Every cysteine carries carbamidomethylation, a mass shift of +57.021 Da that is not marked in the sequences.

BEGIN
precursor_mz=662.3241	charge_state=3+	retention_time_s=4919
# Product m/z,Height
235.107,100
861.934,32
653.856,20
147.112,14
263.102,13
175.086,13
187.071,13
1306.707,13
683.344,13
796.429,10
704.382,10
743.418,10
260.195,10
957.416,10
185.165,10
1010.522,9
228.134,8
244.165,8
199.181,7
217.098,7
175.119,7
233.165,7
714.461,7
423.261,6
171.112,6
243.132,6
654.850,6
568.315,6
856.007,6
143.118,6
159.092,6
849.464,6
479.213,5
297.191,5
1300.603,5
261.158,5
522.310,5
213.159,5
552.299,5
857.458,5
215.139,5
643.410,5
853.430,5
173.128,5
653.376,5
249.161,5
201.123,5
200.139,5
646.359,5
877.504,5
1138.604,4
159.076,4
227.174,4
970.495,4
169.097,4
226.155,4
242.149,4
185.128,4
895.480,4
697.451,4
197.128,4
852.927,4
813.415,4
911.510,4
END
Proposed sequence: DFGEETPAKDVLMEYLK, 99%
PTMs: none
Monoisotopic mass: 1983.9499 Da
Mass error: +0.3 ppm
Cleavages seen: 11 of 16
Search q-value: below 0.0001
Protein's organism: Nasonia vitripennis
Residues whose order the peaks leave open: D1-F2, G3-E5, P7-A8, D10-V11
Matched peaks: y1+ = 147.112 | int. GE-CO = 159.076 | int. PA = 169.097 | int. VL-CO = 185.165 | int. GE = 187.071 | int. AK = 200.139 | int. VL = 213.159 | a2+ = 235.107 | y2+ = 260.195 | b2+ = 263.102 | int. PAK = 297.191 | y3+ = 423.261 | b9-H2O++ = 479.213 | y4+ = 552.299 | y11++ = 653.856 | y5+ = 683.344 | y12++ = 704.382 | y6+ = 796.429 | y15-H2O++ = 852.927 | y15-NH3++ = 853.430 | y15++ = 861.934 | y8+ = 1010.522 | y9+ = 1138.604 | y11+ = 1306.707

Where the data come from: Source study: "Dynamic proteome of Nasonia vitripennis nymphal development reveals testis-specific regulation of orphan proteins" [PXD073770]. The sample analysed here came from Nasonia vitripennis. Digestion was done with trypsin. The data come from Q Exactive HF.